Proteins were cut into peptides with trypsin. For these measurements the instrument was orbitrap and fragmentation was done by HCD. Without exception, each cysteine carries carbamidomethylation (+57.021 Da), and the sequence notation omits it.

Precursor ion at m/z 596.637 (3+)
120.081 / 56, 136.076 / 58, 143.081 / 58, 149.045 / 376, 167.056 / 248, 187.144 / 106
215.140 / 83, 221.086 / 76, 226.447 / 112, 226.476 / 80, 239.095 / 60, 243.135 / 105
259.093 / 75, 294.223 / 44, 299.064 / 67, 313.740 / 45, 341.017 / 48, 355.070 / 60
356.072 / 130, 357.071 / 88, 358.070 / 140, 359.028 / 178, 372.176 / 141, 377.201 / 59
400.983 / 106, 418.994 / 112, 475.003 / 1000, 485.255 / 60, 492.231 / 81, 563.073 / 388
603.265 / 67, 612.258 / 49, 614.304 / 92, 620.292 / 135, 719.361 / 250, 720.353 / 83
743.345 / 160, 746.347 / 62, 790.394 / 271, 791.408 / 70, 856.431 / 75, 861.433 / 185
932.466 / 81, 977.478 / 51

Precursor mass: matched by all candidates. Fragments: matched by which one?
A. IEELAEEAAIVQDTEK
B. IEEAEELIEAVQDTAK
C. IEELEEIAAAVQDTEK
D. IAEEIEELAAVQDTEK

Answer: C, IEELEEIAAAVQDTEK.

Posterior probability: 0.99
Fragment ions: 377.201: y3 +TEK, 492.231: y4 +D, 620.292: y5 +Q, 719.361: y6 +V, 790.394: y7 +A, 861.433: y8 +A, 932.466: y9 +A, 243.135: b2 +IE, 372.176: b3 +E, 485.255: b4 +L, 614.304: b5 +E, 743.345: b6 +E, 856.431: b7 +I, 603.265: y5-17, 215.140: a2